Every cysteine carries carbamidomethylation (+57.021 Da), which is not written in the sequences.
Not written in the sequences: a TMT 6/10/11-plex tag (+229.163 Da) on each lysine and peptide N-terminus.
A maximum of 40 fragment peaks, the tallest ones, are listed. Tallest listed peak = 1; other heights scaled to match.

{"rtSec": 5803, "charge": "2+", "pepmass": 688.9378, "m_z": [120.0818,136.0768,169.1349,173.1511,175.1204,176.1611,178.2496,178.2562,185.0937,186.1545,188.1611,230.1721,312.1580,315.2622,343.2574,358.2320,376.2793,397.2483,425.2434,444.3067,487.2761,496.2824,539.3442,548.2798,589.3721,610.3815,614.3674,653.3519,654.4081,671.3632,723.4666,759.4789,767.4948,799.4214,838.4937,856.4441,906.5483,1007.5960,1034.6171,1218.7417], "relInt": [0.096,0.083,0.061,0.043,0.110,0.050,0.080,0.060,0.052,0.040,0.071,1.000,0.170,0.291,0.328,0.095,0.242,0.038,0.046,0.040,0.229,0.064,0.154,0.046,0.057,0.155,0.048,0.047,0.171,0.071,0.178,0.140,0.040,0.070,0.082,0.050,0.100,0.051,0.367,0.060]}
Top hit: LPVDTFVK 0.95
Modifications: only the fixed ones | Molecular formula: C60[13C]8H111N11[15N]2O16 | Calculated mass: 1375.8481 Da | Precursor mass error: +9.4 ppm | Intensity explained: 56% | Backbone bonds with an ion: 4 of 7 | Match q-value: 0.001 | Protein: Putative fumarate reductase flavoprotein subunit (DSY2898, Q24TF5) | Protein positions: 453-460 | Taxon: Desulfitobacterium hafniense | Order not fixed by the main ion series: P2-V3, T5-V7
Fragment matches:
120.0818 → imm F
230.1721 → intact tag
312.1580 → internal-PVD
315.2622 → a1
343.2574 → b1
376.2793 → y1
654.4081 → b4
723.4666 → y4
838.4937 → y5
1034.6171 → y7

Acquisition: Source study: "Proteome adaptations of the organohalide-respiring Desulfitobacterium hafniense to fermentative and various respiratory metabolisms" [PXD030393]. Sample species: Desulfitobacterium hafniense DCB-2. The sample: strain: DCB-2; material: cells; extract: OFF-Gel peptide fraction; fraction: 07. Protein digestion was performed with trypsin. Peptides were fragmented with HCD and the spectra were recorded on Orbitrap Fusion Lumos.